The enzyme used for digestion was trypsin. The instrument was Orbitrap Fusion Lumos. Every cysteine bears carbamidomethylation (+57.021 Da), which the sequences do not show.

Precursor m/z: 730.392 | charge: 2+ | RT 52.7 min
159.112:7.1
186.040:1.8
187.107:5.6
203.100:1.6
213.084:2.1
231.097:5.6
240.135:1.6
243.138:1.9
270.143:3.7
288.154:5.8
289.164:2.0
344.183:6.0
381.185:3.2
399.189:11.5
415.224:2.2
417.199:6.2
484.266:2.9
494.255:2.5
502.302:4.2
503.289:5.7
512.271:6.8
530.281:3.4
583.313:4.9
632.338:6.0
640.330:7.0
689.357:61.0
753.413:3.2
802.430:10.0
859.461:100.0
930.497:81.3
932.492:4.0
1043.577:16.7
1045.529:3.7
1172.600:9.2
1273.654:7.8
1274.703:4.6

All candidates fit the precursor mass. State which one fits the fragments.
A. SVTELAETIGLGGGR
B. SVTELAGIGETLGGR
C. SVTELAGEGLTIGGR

SVTELAGIGETLGGR, candidate B. Matched b and y ions: 9 for A, 13 for B and 11 for C.

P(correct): 0.99
Fragment annotation:
- a2, 159.112
- b2, 187.107
- int. TE-18, 213.084
- int. TE, 231.097
- b3-18, 270.143
- b3, 288.154
- y3, 289.164
- b4-18, 399.189
- b4, 417.199
- y5, 503.289
- b5-18, 512.271
- b5, 530.281
- b6-18, 583.313
- y6, 632.338
- b7-18, 640.330
- y7, 689.357
- b8-18, 753.413
- y8, 802.430
- y9, 859.461
- y10, 930.497
- y11, 1043.577
- y13, 1273.654